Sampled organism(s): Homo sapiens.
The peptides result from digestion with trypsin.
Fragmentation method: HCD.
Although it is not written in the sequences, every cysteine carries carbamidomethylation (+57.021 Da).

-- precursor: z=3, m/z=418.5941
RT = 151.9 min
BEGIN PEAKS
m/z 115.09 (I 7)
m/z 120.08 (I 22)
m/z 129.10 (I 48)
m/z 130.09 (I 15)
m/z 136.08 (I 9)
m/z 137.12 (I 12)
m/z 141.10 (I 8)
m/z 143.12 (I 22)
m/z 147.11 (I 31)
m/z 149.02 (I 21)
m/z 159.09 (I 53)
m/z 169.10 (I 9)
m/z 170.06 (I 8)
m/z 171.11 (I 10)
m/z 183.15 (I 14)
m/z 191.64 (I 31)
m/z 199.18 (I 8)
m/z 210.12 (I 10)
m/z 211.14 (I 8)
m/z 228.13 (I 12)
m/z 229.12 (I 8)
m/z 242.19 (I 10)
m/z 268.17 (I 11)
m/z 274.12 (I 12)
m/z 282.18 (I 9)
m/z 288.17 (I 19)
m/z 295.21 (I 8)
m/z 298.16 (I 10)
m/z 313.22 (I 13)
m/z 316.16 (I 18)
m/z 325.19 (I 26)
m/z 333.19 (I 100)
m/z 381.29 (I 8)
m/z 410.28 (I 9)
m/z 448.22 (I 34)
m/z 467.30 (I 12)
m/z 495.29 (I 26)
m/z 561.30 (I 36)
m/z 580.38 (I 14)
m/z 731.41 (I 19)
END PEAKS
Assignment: LKAPLGLLDWK
Posterior probability: 0.99
Lower-ranked matches: n/a
PTMs: none | Formula: C61H100N14O14 | Calculated mass: 1252.7543 Da | Explained intensity: 67% | Cleavages seen: 9 of 10 | Protein: Solute carrier family 13 member 2 (SLC13A2, Q13183) | Residues: 401-411
What each peak is: 147.11 y1, 333.19 y2, 448.22 y3, 561.30 y4, 731.41 y6, 242.19 b2, 313.22 b3, 410.28 b4, 580.38 b6, 129.10 y1-H2O, 130.09 y1-NH3, 316.16 y2-NH3, 295.21 b3-H2O, 282.18 b6-NH3++, 141.10 internal-AP-CO, 143.12 internal-LG-CO, 169.10 internal-AP, 171.11 internal-LG, 183.15 internal-PL-CO, 211.14 internal-PL, 229.12 internal-LD, 268.17 internal-PLG, 159.09 imm W